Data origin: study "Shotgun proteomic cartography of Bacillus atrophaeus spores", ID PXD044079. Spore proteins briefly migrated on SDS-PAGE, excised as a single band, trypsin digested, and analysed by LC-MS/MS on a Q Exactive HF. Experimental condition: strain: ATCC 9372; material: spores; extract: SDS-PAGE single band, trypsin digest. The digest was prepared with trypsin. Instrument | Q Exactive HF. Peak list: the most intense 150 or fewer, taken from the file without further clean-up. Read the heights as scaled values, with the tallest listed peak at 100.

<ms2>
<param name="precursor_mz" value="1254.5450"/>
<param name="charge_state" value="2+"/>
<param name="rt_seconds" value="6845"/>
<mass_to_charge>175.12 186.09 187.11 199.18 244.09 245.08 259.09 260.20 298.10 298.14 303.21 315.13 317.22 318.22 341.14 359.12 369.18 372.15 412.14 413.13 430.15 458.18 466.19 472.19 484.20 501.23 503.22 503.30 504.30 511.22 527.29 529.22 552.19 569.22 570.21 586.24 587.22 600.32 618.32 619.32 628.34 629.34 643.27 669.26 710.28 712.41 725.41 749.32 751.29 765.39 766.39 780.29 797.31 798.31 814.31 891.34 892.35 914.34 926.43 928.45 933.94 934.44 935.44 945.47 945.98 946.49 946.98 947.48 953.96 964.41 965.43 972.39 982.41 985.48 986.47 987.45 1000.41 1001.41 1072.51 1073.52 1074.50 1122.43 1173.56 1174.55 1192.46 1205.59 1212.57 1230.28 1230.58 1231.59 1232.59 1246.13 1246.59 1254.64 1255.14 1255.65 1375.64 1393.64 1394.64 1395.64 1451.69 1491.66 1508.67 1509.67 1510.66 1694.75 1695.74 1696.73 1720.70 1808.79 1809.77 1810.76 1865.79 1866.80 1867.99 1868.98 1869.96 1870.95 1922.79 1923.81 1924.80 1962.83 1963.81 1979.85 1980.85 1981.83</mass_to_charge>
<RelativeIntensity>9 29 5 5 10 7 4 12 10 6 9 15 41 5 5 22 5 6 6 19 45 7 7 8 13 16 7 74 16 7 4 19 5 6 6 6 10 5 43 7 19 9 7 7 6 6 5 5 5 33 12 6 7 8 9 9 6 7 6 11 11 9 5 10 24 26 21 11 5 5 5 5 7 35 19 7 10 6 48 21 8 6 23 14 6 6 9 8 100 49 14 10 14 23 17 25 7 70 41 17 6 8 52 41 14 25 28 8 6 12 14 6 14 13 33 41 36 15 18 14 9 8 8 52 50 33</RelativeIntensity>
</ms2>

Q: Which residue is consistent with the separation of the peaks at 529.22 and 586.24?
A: Spacing 57.02 -> glycine (G), residue mass 57.02.

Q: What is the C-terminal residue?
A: Lysine (K).

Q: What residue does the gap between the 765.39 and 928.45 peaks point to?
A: Difference 163.06, in line with tyrosine (Y) (residue mass 163.06).

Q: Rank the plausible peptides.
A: ANEDVGGGNWDYGTSGYFDWGIK
Confidence: 99%

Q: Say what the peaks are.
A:
ion	m/z
b2+	186.09
NE internal	244.09
ED internal	245.08
y2+	260.20
b3-NH3+	298.10
b3+	315.13
y3+	317.22
y3+ isotope	318.22
NED internal	359.12
b4-H2O+	412.14
b4-NH3+	413.13
b4+	430.15
NEDV internal	458.18
a5+	501.23
y4+	503.30
y4+ isotope	504.30
b5+	529.22
b6-NH3+	569.22
b6+	586.24
y5-H2O+	600.32
y5+	618.32
y5+ isotope	619.32
b7+	643.27
y6+	765.39
b9-NH3+	797.31
y7+	928.45
y8+	985.48
y8+ isotope	986.47
b10+	1000.41
b10+ isotope	1001.41
y9+	1072.51
y9+ isotope	1073.52
y10+	1173.56
y10+ isotope	1174.55
y11-H2O+	1212.57
y11+	1230.58
y11+ isotope	1231.59
y11+ 2nd isotope	1232.59
y12-H2O+	1375.64
y12+	1393.64
y12+ isotope	1394.64
y12+ 2nd isotope	1395.64
y13+	1508.67
y13+ isotope	1509.67
y13+ 2nd isotope	1510.66
y14+	1694.75
y14+ isotope	1695.74
y15+	1808.79
y16+	1865.79
y16+ isotope	1866.80
y18-NH3+	1962.83
y18+	1979.85
y18+ isotope	1980.85

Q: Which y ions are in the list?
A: y2, y3, y4, y5, y6, y7, y8, y9, y10, y11, y12, y13, y14, y15, y16 and y18.

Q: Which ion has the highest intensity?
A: The peak at m/z 1230.58 is assigned to y11+, which represents the last 11 residues (GTSGYFDWGIK), charge 1+.

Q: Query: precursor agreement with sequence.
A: Error +3.5 ppm vs. calculated m/z 1254.5406.